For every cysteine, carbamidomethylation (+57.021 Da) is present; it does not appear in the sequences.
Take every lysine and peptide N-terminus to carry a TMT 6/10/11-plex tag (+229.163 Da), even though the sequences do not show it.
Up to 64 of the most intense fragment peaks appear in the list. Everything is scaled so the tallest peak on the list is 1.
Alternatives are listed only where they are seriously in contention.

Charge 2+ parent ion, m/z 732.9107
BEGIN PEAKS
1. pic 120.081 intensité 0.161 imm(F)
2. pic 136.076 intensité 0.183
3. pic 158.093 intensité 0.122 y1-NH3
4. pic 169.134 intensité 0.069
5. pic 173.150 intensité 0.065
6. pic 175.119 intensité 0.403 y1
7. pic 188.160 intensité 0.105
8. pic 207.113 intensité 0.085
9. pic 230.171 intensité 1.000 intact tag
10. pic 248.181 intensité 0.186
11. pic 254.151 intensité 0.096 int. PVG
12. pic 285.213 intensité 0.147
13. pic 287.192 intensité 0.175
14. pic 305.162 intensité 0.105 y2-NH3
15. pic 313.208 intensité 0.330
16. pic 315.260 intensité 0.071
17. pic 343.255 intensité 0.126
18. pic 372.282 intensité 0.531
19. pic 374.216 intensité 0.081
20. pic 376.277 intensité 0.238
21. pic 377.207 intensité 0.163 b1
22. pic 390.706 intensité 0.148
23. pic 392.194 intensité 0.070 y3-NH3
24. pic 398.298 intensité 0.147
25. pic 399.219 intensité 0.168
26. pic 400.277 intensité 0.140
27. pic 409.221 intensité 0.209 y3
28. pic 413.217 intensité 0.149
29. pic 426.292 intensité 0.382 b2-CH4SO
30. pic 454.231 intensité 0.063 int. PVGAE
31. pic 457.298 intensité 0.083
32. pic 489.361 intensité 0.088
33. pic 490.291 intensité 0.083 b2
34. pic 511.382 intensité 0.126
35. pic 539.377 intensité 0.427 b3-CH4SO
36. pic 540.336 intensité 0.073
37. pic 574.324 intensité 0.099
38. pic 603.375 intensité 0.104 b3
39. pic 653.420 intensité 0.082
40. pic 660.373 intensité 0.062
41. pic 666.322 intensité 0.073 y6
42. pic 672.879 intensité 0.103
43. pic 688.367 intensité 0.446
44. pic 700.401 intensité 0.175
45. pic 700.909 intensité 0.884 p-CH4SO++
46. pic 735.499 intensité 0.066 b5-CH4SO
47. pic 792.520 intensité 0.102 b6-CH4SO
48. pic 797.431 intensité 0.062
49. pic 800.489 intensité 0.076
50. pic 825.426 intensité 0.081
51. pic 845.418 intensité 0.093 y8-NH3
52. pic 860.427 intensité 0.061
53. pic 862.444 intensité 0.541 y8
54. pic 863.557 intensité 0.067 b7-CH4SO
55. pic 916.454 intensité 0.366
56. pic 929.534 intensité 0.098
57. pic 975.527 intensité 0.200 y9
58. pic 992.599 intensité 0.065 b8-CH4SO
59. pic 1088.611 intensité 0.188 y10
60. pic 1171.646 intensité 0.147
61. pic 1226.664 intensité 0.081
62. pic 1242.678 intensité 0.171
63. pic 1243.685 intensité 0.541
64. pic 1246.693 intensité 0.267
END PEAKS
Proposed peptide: M(+15.99)ILPVGAESFR
Reliability: 99%
Modifications: oxidation on M1 | Chemical formula: C63[13C]4H110N15[15N]O18S | Precursor error: +4.0 ppm | Explained intensity: 47% | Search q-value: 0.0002 | Source protein: Gamma-enolase (Eno2, P17183) | Residues: 169-179 | Measured neutral mass: 1463.807 Da | Peptide ends: one end was not made by the enzyme | Order not shown by the fragments: P4-V5, G6-E8, S9-F10

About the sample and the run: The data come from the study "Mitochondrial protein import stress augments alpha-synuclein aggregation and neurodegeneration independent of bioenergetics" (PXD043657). Species sampled: Mus musculus. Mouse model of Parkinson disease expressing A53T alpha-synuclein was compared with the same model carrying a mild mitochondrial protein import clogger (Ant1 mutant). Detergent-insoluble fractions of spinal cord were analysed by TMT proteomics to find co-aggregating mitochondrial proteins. Sample details: material: spinal cord, Triton X-100 insoluble fraction; extract: 0.5% Triton X-100 insoluble fraction. Proteins were cut into peptides with trypsin. The instrument was Orbitrap Fusion Lumos.